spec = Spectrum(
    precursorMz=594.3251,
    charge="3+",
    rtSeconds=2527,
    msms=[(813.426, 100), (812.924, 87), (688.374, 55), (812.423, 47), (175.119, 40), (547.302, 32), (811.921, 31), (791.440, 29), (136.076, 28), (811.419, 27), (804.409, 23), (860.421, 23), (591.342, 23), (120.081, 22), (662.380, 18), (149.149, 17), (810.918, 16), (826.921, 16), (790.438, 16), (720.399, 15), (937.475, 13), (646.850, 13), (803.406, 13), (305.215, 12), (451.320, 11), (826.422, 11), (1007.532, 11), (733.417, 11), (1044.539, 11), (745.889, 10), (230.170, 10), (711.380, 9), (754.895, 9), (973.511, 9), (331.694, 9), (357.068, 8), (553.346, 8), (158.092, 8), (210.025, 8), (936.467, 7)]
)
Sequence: (+304.21)-FREALGDAQQSVR
How sure: 0.99
Molecular formula: C70[13C]7H126N22[15N]2O24; Error: -1.0 ppm; Matched intensity: 34%; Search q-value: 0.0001; Order not shown by the fragments: F1-E3, A8-Q9, Q10-V12
Ion assignments: 120.081 Imm-F, 158.092 y(1)-NH3, 175.119 y(1), 305.215 tag ion, 547.302 b(7)^2, 646.850 b(9)^2, 688.374 y(6), 720.399 b(3)-NH3, 745.889 b(11)-NH3^2, 791.440 b(4)-NH3, 803.406 y(7), 860.421 y(8), 973.511 y(9), 1044.539 y(10)

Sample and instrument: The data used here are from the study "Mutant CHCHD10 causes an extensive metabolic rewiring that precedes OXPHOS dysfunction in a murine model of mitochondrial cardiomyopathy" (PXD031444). The sample derives from Mus musculus. Sample conditions: material: heart. Proteolytic enzyme: trypsin. Note that the data were acquired on Orbitrap Fusion Lumos with HCD fragmentation.